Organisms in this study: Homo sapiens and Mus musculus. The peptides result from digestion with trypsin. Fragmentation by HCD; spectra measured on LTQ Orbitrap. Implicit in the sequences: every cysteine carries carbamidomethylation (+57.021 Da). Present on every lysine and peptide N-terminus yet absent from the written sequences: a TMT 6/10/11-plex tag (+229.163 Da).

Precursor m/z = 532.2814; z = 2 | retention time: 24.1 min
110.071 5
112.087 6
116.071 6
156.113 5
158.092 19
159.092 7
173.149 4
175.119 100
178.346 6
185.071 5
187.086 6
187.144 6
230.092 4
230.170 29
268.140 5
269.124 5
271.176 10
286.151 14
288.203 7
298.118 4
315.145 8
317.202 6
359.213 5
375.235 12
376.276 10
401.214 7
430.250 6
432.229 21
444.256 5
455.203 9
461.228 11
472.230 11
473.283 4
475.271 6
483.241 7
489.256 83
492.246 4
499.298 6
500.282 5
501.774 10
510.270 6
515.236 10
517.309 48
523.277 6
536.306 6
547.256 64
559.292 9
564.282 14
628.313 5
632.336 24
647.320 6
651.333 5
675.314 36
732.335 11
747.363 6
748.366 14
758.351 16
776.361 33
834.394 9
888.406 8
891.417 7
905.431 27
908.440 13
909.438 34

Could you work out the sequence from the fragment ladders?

The 2+ precursor at m/z 532.2814 corresponds to a neutral mass of 1062.548 Da.

For the y series, read from the C-terminus and start from water plus a proton (19.018):
y1 175.119: +156.101 = R
y2 288.203: +113.084 = L/I
y4 517.309: +229.106 = possibly Q + T (order not shown)
y5 632.336: +115.027 = D
y6 747.363: +115.027 = D
Whole peptide (MH+) minus the last y ion: 316.19 = S with the terminal +229.16

b series | from N-terminus | start H+ (1.007):
b1 317.202: +316.195 = S with the terminal +229.16
b2 432.229: +115.027 = D
b3 547.256: +115.027 = D
b4 675.314: +128.058 = Q
b5 776.361: +101.047 = T
Taking water and the last b ion from MH+ leaves 269.18 = possibly L/I + R (order not shown)

It matches SDDQTIR, which is 1062.551 Da by calculation. The mass differences alone cannot distinguish L from I.

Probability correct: 99%
Interpreted peaks: 112.087: imm(R-NH3), 158.092: y1-NH3, 175.119: y1, 230.170: cleaved tag, 271.176: y2-NH3, 288.203: y2, 317.202: b1, 432.229: b2, 499.298: y4-H2O, 500.282: y4-NH3, 517.309: y4, 523.277: precursor-H2O^2, 547.256: b3, 632.336: y5, 647.320: a4, 675.314: b4, 747.363: y6, 748.366: a5, 758.351: b5-H2O, 776.361: b5